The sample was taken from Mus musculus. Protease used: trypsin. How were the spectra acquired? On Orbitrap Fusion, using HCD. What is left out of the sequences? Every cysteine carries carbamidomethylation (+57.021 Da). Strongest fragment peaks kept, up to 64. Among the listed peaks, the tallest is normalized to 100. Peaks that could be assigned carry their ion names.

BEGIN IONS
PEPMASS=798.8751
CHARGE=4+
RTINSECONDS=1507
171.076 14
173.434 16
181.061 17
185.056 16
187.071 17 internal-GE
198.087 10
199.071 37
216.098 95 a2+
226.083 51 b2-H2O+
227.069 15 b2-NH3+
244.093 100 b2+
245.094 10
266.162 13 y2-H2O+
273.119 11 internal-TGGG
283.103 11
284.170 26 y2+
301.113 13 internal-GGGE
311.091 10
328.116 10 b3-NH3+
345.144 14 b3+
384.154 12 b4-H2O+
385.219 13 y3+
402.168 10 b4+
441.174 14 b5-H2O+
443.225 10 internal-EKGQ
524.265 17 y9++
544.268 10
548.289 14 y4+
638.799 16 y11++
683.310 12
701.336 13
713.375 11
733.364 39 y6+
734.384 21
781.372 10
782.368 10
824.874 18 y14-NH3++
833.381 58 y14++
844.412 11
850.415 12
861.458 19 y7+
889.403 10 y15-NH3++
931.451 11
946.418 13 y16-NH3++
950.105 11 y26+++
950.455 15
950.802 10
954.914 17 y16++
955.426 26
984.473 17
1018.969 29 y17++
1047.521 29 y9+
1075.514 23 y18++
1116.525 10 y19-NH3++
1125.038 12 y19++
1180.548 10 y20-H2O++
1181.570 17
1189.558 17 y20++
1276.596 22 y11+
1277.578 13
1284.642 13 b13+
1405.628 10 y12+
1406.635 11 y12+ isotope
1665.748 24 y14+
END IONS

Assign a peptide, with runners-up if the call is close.
NETGGGEGIEVLKNEPYENDGEKGQYTHK
Confidence in the match: near certain, 99%
Other possibilities: none found

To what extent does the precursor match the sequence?
m/z (calc) = 798.8734; error = +2.2 ppm.

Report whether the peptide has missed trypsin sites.
2 altogether: after K13 and K23.

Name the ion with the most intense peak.
The m/z 244.093 peak is b2+, meaning the first 2 residues (NE), charge 1+.

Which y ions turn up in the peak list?
y2, y3, y4, y6, y7, y9, y11, y12, y14, y16, y17, y18, y19, y20 and y26.